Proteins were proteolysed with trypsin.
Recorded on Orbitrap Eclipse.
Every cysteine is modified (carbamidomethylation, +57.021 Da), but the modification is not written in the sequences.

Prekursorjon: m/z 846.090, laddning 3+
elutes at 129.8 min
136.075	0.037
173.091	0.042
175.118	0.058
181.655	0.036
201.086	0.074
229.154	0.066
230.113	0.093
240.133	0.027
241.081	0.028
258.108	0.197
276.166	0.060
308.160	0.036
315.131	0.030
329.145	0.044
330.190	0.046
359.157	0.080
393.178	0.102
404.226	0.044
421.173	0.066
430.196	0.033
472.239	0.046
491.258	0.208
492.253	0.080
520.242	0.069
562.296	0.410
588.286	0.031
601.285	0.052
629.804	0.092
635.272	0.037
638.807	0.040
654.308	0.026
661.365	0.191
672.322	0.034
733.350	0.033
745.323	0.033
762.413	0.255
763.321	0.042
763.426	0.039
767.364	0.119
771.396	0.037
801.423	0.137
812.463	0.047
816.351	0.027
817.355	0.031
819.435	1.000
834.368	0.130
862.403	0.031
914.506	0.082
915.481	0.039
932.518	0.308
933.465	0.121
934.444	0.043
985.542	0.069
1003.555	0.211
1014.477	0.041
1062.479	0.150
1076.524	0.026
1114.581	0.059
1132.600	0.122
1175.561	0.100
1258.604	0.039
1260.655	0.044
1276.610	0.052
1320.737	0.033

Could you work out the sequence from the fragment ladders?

At charge 3+, a precursor m/z of 846.090 gives a neutral mass of 2535.248 Da.

Take water plus a proton (19.018) as the start and read the y series from the C-terminus:
y1 175.118: +156.100 = R
y2 276.166: +101.048 = T
y3 404.226: +128.060 = Q
y4 491.258: +87.032 = S
y5 562.296: +71.038 = A
y6 661.365: +99.069 = V
y7 762.413: +101.048 = T
y8 819.435: +57.022 = G
y9 932.518: +113.083 = L/I
y10 1003.555: +71.037 = A
y11 1132.600: +129.045 = E
y12 1260.655: +128.055 = Q
Between the last y ion and the whole peptide (MH+): 1275.60 = a gap of unknown composition

Beginning at a proton (1.007), read the b ions from the N-terminus:
b2 201.086: +200.079 = a gap that fits A + E (order open)
b3 258.108: +57.022 = G
b4 421.173: +163.065 = Y
b5 520.242: +99.069 = V
b6 635.272: +115.030 = D
b7 763.321: +128.049 = Q
b8 834.368: +71.047 = A
b10 1062.479: +228.111 = a gap that fits D + L/I, or E + V, or M + P (order open)
b11 1175.561: +113.082 = L/I
b12 1276.610: +101.049 = T

These singly charged ions give only part of the sequence: [200.079]GYVDQA[228.111]LTQEALGTVASQTR. Each L may be isoleucine.

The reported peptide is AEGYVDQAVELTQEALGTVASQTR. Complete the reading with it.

The gap of 200.079 is AE, calculated 200.080.
The gap of 228.111 is VE, calculated 228.111.
Calculated mass 2535.245 Da; observed 2535.248 Da.

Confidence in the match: confident
Ions assigned: 136.08 (Y immonium), 173.09 (a2), 175.12 (y1), 201.09 (b2), 230.11 (a3), 258.11 (b3), 276.17 (y2), 315.13 (int(DQA)), 329.15 (int(QEA)), 359.16 (int(TQE)), 393.18 (a4), 404.23 (y3), 421.17 (b4), 430.20 (int(TQEA)), 472.24 (int(ELTQ)), 491.26 (y4), 520.24 (b5), 562.30 (y5), 635.27 (b6), 661.37 (y6), 745.32 (b7-18), 762.41 (y7), 763.32 (b7), 801.42 (y8-18), 816.35 (b8-18), 819.44 (y8), 834.37 (b8), 914.51 (y9-18), 932.52 (y9), 985.54 (y10-18), 1003.56 (y10), 1062.48 (b10), 1114.58 (y11-18), 1132.60 (y11), 1175.56 (b11), 1258.60 (b12-18), 1260.66 (y12), 1276.61 (b12)